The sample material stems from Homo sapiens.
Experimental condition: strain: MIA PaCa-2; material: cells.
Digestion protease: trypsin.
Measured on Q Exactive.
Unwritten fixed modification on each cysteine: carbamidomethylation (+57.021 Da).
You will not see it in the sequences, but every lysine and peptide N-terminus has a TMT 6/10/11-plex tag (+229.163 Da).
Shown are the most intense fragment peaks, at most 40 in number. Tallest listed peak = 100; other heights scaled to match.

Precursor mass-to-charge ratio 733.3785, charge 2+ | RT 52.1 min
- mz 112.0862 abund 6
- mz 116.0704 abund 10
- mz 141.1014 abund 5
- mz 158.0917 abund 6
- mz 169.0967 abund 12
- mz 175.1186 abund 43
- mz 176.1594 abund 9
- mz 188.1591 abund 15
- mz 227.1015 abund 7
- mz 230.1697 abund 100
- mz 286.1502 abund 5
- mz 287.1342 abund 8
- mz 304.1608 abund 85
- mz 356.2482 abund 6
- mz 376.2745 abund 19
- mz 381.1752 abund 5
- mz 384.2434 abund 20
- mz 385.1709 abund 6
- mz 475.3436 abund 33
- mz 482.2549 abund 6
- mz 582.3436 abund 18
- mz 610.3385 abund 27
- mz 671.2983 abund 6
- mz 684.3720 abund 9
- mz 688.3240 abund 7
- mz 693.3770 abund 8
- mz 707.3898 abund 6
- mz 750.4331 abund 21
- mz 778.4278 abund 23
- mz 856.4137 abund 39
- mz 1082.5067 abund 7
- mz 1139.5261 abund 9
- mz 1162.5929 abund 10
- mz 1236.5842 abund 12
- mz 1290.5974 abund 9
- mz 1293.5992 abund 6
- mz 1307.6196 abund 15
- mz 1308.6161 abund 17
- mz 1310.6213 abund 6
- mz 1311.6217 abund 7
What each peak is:
m/z 112.09: immonium R-NH3
m/z 141.10: int PA-CO
m/z 158.09: y1-NH3
m/z 169.10: int PA
m/z 175.12: y1
m/z 227.10: int PE
m/z 230.17: cleaved tag
m/z 286.15: y2-H2O
m/z 287.13: y2-NH3
m/z 304.16: y2
m/z 356.25: a2
m/z 381.18: int GPEP
m/z 384.24: b2
m/z 385.17: int PATD
m/z 582.34: a4
m/z 610.34: b4
m/z 671.30: y6-NH3
m/z 688.32: y6
m/z 707.39: b5
m/z 750.43: a6
m/z 778.43: b6
m/z 856.41: y8
m/z 1082.51: y10
m/z 1139.53: y11
m/z 1162.59: b10
Peptide: PGPEPAPATDER
Estimated probability: 0.99
Elemental formula: C60[13C]4H101N16[15N]O22 | Precursor error: +0.9 ppm | Explained intensity: 73% | Source protein: Plectin (PLEC, Q15149) | Location: 166-177 | Species: Homo sapiens | Observed mass: 1464.742 Da